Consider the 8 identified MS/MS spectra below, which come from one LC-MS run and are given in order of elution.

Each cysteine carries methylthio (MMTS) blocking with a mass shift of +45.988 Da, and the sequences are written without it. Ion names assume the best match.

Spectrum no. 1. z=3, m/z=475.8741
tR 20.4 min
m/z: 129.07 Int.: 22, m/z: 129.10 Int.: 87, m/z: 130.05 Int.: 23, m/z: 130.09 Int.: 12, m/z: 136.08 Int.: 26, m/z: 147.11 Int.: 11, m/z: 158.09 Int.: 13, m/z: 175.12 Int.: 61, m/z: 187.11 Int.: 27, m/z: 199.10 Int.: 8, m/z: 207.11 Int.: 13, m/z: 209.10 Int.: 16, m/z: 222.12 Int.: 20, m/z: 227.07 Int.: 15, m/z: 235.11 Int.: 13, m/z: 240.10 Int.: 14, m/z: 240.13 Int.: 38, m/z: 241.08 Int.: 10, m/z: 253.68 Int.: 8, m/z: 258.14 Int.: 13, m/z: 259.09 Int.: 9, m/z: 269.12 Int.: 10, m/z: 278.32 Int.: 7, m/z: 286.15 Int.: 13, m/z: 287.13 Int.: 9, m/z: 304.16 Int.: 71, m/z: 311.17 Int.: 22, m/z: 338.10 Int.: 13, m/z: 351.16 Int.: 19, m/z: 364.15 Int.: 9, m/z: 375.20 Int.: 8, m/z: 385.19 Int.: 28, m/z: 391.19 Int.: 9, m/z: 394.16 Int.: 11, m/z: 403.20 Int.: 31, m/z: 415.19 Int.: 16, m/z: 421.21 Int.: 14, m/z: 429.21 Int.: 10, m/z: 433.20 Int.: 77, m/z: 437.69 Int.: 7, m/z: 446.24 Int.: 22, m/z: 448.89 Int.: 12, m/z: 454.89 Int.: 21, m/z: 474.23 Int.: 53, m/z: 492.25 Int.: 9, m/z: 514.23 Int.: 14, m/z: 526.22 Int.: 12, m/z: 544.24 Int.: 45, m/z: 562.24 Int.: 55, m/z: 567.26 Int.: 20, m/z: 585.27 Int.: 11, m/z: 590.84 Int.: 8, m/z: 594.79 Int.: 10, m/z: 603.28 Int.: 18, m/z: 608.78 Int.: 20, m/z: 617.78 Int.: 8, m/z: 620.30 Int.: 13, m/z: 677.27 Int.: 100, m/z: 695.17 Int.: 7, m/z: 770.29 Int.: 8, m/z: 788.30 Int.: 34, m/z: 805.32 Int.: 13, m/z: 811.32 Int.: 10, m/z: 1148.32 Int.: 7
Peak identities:
- y1+ +R, 175.12
- y2+ +E, 304.16
- y3+ +E, 433.20
- y4+ +E, 562.24
- y5+ +D, 677.27
- y6+ +Q, 805.32
- b2+ +EK, 258.14
- b3+ +Y, 421.21
- b4+ +A, 492.25
- y1-NH3+, 158.09
- y2-H2O+, 286.15
- y2-NH3+, 287.13
- y3-H2O+, 415.19
- y4-H2O+, 544.24
- y6-NH3+, 788.30
- y6-H2O++, 394.16
- b2-H2O+, 240.13
- b3-H2O+, 403.20
- b4-H2O+, 474.23
- b5-H2O+, 603.28
- int. YA-CO, 207.11
- int. YA, 235.11
- int. EE-H2O, 241.08
- int. EE, 259.09
- int. YAE, 364.15
- immonium Y, 136.08
Candidates:
  EKYAEQDEEER | high

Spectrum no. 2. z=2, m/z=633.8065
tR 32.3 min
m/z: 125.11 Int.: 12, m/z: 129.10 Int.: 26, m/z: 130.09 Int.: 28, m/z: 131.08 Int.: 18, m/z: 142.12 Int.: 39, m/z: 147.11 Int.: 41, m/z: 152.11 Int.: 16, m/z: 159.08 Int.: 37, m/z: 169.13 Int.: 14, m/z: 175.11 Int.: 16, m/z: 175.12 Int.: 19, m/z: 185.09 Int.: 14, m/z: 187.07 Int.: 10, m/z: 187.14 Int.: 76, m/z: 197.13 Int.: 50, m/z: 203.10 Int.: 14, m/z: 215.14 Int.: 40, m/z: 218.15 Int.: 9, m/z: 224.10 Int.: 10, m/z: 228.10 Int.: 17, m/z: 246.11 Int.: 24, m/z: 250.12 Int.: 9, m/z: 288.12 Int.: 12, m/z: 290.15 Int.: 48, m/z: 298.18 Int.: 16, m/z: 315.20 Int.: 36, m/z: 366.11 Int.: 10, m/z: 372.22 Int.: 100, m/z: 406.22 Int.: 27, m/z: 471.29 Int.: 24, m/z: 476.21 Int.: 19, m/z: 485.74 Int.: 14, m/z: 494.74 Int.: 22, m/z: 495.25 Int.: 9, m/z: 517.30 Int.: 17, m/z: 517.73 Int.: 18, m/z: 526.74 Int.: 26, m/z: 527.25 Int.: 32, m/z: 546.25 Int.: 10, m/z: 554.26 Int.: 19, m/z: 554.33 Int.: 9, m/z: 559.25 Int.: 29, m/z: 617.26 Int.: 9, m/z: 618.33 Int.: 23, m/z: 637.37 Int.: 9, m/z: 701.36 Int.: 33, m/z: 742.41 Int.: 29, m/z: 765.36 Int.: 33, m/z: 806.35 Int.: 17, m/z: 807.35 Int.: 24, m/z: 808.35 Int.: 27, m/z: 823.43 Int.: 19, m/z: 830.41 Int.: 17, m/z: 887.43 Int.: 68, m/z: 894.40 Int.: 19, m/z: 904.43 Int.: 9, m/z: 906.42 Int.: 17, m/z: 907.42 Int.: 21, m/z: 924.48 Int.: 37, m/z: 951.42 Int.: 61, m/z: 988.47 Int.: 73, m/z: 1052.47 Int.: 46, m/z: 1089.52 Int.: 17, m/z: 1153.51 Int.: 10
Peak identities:
- y1+ +K, 147.11
- y2+ +A, 218.15
- y3+ +P, 315.20
- y4+ +G, 372.22
- y5+ +V, 471.29
- y6+ +M(+15.99), 618.33
- y7+ +M(+15.99), 765.36
- y8+ +E, 894.40
- y9+ +G, 951.42
- y9++, 476.21
- y10+ +T, 1052.47
- y10++, 526.74
- y11+ +T, 1153.51
- b2+ +LT, 215.14
- y1-H2O+, 129.10
- y1-NH3+, 130.09
- y6-CH4SO+, 554.33
- y7-CH4SO+, 701.36
- y8-CH4SO+, 830.41
- y9-CH4SO+, 887.43
- y10-CH4SO+, 988.47
- y10-CH4SO++, 494.74
- y10-H2O++, 517.73
- y11-CH4SO+, 1089.52
- b2-H2O+, 197.13
- b3-H2O+, 298.18
- a2+, 187.14
- int. TG-CO, 131.08
- int. TG, 159.08
- int. TT-CO, 175.11
- int. TT-H2O, 185.09
- int. GE, 187.07
- int. TT, 203.10
- int. TGE, 288.12
Candidates:
  LTTGEM(+15.99)M(+15.99)VGPAK | high

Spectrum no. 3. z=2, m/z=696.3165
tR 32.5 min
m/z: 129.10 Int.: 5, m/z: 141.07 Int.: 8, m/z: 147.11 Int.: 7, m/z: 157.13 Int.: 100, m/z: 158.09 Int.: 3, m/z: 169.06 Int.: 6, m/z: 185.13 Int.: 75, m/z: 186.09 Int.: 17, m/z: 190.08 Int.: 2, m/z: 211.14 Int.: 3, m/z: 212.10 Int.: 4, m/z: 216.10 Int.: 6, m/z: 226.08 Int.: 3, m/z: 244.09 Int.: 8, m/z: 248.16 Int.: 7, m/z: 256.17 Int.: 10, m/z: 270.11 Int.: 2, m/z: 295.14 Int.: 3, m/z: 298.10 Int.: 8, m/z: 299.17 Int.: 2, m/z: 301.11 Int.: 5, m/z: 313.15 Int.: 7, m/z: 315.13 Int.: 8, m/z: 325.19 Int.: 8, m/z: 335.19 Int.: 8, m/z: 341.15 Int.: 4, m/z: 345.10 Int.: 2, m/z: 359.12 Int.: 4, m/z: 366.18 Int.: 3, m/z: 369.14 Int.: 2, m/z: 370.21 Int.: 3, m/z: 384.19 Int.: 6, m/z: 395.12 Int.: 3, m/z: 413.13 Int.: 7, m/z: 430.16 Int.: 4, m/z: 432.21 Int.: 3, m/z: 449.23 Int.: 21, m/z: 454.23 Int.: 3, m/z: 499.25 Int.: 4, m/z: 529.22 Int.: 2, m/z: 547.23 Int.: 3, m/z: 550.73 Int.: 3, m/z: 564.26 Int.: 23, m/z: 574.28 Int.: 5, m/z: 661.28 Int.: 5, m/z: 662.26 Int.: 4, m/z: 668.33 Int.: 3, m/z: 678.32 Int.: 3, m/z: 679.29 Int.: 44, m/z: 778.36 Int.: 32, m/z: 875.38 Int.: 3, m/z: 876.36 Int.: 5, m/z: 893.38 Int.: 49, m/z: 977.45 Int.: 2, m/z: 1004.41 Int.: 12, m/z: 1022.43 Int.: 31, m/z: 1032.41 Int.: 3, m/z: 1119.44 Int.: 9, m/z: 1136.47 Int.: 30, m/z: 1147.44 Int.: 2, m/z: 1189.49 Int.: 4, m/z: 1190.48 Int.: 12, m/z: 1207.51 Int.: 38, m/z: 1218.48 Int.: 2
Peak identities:
- y1+ +K, 147.11
- y2+ +T, 248.16
- y3+ +S, 335.19
- y4+ +N, 449.23
- y5+ +D, 564.26
- y6+ +D, 679.29
- y7+ +V, 778.36
- y8+ +D, 893.38
- y9+ +E, 1022.43
- y10+ +N, 1136.47
- y11+ +A, 1207.51
- b2+ +AL, 185.13
- b3+ +A, 256.17
- b4+ +N, 370.21
- b5+ +E, 499.25
- y1-H2O+, 129.10
- y4-NH3+, 432.21
- y5-NH3+, 547.23
- y6-H2O+, 661.28
- y6-NH3+, 662.26
- y8-H2O+, 875.38
- y8-NH3+, 876.36
- y9-H2O+, 1004.41
- y10-NH3+, 1119.44
- y11-H2O+, 1189.49
- y11-NH3+, 1190.48
- a2+, 157.13
- int. AN-CO, 158.09
- int. AN, 186.09
- int. NE-CO, 216.10
- int. NE-H2O, 226.08
- int. NE, 244.09
- int. LAN, 299.17
- int. ANE, 315.13
- int. DDN, 345.10
- int. NED, 359.12
- int. ANED, 430.16
Candidates:
  ALANEDVDDNSTK | high

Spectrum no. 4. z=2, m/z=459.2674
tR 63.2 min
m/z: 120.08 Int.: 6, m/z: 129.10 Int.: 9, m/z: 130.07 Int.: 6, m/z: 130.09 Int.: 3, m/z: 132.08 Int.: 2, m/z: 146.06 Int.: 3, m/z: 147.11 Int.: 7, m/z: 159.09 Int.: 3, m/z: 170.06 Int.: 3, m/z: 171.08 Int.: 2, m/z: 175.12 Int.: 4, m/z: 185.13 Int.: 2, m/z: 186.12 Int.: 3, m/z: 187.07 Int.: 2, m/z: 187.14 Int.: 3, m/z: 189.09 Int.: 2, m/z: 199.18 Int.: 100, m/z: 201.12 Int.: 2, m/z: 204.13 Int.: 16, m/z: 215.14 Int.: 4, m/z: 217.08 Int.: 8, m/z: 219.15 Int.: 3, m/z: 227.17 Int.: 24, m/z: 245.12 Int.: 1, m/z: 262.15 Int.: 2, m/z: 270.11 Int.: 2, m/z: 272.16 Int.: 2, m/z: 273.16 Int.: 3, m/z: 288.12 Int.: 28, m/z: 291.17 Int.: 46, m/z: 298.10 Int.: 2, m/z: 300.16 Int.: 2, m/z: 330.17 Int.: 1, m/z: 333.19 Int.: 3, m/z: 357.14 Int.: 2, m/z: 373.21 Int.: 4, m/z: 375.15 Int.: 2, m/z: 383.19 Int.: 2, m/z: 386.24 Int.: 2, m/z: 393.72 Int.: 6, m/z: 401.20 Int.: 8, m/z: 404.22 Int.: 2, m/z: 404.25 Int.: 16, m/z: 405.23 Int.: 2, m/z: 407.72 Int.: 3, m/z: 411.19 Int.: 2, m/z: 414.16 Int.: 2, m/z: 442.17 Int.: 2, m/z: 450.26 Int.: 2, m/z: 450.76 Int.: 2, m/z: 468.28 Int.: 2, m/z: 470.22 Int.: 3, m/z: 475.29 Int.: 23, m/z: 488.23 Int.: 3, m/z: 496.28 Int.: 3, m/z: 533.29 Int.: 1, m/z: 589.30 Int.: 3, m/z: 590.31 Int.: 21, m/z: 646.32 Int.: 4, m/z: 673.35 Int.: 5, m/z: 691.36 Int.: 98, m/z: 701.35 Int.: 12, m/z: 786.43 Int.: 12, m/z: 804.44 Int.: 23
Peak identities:
- y1+ +K, 147.11
- y2+ +G, 204.13
- y3+ +S, 291.17
- y4+ +L, 404.25
- y5+ +A, 475.29
- y6+ +D, 590.31
- y7+ +T, 691.36
- y8+ +L, 804.44
- b2+ +LL, 227.17
- y1-H2O+, 129.10
- y1-NH3+, 130.09
- y2-H2O+, 186.12
- y3-H2O+, 273.16
- y4-H2O+, 386.24
- y7-H2O+, 673.35
- y8-H2O+, 786.43
- y8-H2O++, 393.72
- b5-H2O+, 496.28
- a2+, 199.18
- precursor-H2O++, 450.26
- int. AL, 185.13
- int. DA, 187.07
- int. LT-CO, 187.14
- int. TD-CO, 189.09
- int. LS, 201.12
- int. LT, 215.14
- int. TD, 217.08
- int. TDA-H2O, 270.11
- int. ALS, 272.16
- int. TDA, 288.12
- int. DAL, 300.16
- int. LTD, 330.17
- int. LTDA, 401.20
- precursor-H2O++ 13C, 450.76
Candidates:
  LLTDALSGK | high

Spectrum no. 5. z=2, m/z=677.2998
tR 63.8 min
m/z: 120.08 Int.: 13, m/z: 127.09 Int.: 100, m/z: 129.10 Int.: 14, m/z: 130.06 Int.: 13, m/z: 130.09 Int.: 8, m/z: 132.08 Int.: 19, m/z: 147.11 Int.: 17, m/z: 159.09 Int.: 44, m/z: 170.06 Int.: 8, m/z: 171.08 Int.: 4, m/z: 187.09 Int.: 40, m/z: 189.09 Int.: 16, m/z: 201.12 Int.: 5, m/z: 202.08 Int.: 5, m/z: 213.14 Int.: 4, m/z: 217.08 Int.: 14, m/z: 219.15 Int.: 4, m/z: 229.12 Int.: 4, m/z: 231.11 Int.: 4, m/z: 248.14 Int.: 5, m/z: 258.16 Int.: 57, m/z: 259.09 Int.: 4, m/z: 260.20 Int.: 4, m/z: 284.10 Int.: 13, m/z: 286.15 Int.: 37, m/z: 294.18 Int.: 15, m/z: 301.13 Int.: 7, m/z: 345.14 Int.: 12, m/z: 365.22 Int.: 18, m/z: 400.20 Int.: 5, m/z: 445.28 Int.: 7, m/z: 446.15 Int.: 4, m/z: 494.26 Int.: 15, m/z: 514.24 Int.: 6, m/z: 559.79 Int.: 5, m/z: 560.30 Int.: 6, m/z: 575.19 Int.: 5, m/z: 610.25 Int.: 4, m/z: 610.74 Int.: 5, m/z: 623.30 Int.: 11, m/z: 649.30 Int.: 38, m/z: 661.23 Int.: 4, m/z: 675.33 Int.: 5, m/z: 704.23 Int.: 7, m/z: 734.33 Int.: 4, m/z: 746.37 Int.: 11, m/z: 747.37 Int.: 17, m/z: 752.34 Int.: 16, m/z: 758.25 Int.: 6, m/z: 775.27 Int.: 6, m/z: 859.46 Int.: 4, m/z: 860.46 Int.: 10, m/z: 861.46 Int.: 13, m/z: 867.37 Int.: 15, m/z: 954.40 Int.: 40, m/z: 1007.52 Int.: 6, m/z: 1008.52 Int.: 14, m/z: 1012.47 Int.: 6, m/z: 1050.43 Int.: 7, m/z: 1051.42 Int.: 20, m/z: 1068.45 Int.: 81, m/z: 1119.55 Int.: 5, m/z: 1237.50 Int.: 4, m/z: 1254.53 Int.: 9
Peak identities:
- y1+ +K, 147.11
- y2+ +F, 294.18
- y3+ +A, 365.22
- y4+ +E, 494.26
- y5+ +E, 623.30
- y6+ +E, 752.34
- y7+ +D, 867.37
- y8+ +S, 954.40
- y9+ +N, 1068.45
- y10+ +W, 1254.53
- b2+ +VW, 286.15
- b3+ +N, 400.20
- y1-H2O+, 129.10
- y1-NH3+, 130.09
- y6-H2O+, 734.33
- y9-H2O+, 1050.43
- y9-NH3+, 1051.42
- y10-NH3+, 1237.50
- a2+, 258.16
- int. NS, 202.08
- int. EE, 259.09
- int. WN, 301.13
- int. NSDE, 446.15
- immonium F, 120.08
- immonium W, 159.09
Candidates:
  VWNSDEEEAFK | high

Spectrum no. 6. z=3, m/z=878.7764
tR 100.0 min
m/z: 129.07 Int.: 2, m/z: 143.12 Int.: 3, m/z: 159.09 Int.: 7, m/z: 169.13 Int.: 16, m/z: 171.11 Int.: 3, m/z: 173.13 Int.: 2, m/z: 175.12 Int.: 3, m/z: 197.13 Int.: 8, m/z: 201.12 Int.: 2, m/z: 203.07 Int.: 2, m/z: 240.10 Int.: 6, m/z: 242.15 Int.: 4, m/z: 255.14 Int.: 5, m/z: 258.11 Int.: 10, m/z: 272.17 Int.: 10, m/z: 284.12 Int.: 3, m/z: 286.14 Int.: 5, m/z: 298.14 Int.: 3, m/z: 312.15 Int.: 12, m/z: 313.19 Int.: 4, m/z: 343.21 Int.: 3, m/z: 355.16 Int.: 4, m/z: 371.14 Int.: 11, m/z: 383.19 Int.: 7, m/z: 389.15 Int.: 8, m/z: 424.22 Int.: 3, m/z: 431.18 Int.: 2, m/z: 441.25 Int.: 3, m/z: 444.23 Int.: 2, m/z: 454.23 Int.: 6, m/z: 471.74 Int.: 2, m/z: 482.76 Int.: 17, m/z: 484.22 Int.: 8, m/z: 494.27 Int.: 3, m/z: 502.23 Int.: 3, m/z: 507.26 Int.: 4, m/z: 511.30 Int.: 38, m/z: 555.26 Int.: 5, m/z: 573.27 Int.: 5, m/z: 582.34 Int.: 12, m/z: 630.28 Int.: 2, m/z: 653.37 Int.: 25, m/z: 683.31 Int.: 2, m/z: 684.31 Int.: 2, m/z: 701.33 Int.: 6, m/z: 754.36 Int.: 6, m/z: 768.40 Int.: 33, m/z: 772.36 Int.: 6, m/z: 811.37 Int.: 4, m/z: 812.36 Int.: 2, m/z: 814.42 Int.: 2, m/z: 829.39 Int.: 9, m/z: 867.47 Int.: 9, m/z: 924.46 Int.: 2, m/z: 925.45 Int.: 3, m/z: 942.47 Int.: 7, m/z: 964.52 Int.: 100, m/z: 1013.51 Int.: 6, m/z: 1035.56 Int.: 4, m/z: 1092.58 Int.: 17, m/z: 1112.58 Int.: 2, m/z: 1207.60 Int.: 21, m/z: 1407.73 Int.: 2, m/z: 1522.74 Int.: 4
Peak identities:
- y1+ +R, 175.12
- y2+ +P, 272.17
- y3+ +A, 343.21
- y5+ +PA, 511.30
- y6+ +A, 582.34
- y7+ +A, 653.37
- y8+ +D, 768.40
- y9+ +V, 867.47
- y10+ +P, 964.52
- y10++, 482.76
- y11+ +A, 1035.56
- y12+ +G, 1092.58
- y13+ +D, 1207.60
- y15+ +SI, 1407.73
- y16+ +D, 1522.74
- b2+ +EQ, 258.11
- b3+ +M, 389.15
- b4+ +L, 502.23
- b5+ +A, 573.27
- b6+ +Q, 701.33
- b7+ +A, 772.36
- b8+ +G, 829.39
- b9+ +I, 942.47
- b10+ +A, 1013.51
- b11+ +V, 1112.58
- y2-NH3+, 255.14
- y5-NH3+, 494.27
- b2-H2O+, 240.10
- b3-H2O+, 371.14
- b4-H2O+, 484.22
- b5-H2O+, 555.26
- b6-H2O+, 683.31
- b7-H2O+, 754.36
- b8-H2O+, 811.37
- b8-NH3+, 812.36
- b9-H2O+, 924.46
- b9-NH3+, 925.45
- int. AG, 129.07
- int. GI-CO, 143.12
- int. PV-CO, 169.13
- int. GI, 171.11
- int. SI-CO, 173.13
- int. PV, 197.13
- int. SI, 201.12
- int. DS, 203.07
- int. AGI, 242.15
- int. AVD, 286.14
- int. PVD, 312.15
- int. LAQ, 313.19
- int. DAAP, 355.16
- int. APVD, 383.19
- int. DSID, 431.18
- int. QMLA, 444.23
- int. PVDAA, 454.23
Candidates:
  EQMLAQAGIAVDSIDGAPVDAAPAAPR | high

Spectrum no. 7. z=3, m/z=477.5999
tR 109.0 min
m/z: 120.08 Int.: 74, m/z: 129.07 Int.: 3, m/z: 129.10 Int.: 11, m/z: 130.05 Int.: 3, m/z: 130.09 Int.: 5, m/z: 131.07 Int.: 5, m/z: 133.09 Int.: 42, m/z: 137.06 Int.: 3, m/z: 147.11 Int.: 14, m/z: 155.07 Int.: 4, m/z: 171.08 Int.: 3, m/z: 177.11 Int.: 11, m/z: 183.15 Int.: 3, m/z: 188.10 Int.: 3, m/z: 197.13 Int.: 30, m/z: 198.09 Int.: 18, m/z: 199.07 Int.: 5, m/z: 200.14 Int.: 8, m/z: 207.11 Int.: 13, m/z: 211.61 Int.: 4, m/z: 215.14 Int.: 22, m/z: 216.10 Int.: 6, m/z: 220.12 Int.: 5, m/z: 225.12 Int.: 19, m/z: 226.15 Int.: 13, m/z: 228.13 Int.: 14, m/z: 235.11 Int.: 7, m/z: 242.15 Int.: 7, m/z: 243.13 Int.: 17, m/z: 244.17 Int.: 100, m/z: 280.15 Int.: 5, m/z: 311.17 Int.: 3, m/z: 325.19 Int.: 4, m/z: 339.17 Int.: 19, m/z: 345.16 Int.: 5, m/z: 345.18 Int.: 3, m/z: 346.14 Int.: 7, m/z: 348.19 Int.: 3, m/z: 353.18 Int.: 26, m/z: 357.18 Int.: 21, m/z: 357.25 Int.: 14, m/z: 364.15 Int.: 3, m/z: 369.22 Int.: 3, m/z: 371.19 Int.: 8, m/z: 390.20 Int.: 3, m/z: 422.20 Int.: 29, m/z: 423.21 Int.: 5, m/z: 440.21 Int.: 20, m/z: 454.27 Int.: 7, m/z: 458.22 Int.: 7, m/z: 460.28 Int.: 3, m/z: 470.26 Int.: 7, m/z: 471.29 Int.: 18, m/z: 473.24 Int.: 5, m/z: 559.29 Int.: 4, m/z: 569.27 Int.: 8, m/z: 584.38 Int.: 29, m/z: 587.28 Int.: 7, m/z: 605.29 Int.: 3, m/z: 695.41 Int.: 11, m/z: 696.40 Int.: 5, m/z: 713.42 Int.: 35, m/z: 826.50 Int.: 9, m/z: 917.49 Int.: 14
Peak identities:
- y1+ +K, 147.11
- y2+ +P, 244.17
- y3+ +L, 357.25
- y4+ +N, 471.29
- y5+ +L, 584.38
- y6+ +E, 713.42
- y7+ +L, 826.50
- b2+ +EL, 243.13
- b3+ +Q, 371.19
- b4+ +S, 458.22
- b5+ +F, 605.29
- y1-H2O+, 129.10
- y1-NH3+, 130.09
- y2-H2O+, 226.15
- y4-NH3+, 454.27
- y6-H2O+, 695.41
- b2-H2O+, 225.12
- b3-H2O+, 353.18
- b4-H2O+, 440.21
- b5-H2O+, 587.28
- a2+, 215.14
- int. QS-CO, 188.10
- int. QS-H2O, 198.09
- int. LN-CO, 200.14
- int. SF-CO, 207.11
- int. QS, 216.10
- int. LN, 228.13
- int. SF, 235.11
- int. LQ, 242.15
- int. NLP, 325.19
- int. ELN-H2O, 339.17
- int. SFL, 348.19
- int. ELN, 357.18
- int. FLE, 390.20
- int. LELN, 470.26
- immonium F, 120.08
Candidates:
  ELQSFLELNLPK | high

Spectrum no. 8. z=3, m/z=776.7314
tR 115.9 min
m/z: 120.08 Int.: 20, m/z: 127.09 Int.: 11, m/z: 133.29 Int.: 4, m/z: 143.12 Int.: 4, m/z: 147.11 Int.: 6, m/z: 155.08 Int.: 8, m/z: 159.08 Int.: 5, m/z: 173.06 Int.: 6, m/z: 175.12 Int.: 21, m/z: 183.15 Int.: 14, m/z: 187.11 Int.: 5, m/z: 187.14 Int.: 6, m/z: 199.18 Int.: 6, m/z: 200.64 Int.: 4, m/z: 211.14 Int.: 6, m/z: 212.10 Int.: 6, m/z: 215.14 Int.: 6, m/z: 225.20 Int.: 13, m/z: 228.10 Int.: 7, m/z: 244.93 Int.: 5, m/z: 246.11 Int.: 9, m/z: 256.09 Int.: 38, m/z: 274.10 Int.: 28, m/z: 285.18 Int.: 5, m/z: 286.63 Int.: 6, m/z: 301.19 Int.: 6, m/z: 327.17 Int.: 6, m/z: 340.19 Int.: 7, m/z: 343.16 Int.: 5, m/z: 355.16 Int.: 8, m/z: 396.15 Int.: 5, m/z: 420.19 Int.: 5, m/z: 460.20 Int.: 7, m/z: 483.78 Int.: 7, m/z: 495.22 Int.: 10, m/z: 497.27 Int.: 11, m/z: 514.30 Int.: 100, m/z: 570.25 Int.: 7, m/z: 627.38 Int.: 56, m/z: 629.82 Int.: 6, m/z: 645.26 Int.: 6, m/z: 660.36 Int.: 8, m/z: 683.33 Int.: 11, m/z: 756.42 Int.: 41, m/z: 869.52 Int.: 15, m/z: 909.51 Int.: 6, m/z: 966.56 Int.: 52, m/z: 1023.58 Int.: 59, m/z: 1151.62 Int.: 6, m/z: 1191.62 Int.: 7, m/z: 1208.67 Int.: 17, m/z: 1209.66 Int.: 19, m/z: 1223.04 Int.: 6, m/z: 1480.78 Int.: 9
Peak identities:
- y1+ +R, 175.12
- y4+ +PLE, 514.30
- y5+ +I, 627.38
- y6+ +E, 756.42
- y7+ +L, 869.52
- y8+ +P, 966.56
- y8++, 483.78
- y9+ +G, 1023.58
- y10+ +Q, 1151.62
- y11+ +G, 1208.67
- y14+ +GSQ, 1480.78
- b2+ +DG, 173.06
- b3+ +T, 274.10
- b5+ +VS, 460.20
- y4-NH3+, 497.27
- y12-NH3++, 660.36
- b3-H2O+, 256.09
- b4-H2O+, 355.16
- b7-H2O+, 570.25
- b8-H2O+, 683.33
- a3+, 246.11
- int. GP-CO, 127.09
- int. GP, 155.08
- int. GT, 159.08
- int. PL-CO, 183.15
- int. VS, 187.11
- int. PL, 211.14
- int. PLE, 340.19
- int. FGSQ, 420.19
- immonium F, 120.08
- y11+ 13C, 1209.66
Candidates:
  DGTVSAGIFGSQGQGPLEIPLER | high

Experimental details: The origin of the sample is Marchantia polymorpha. Protein digestion was performed with trypsin. MS/MS on Orbitrap Exploris 480, fragmentation by HCD.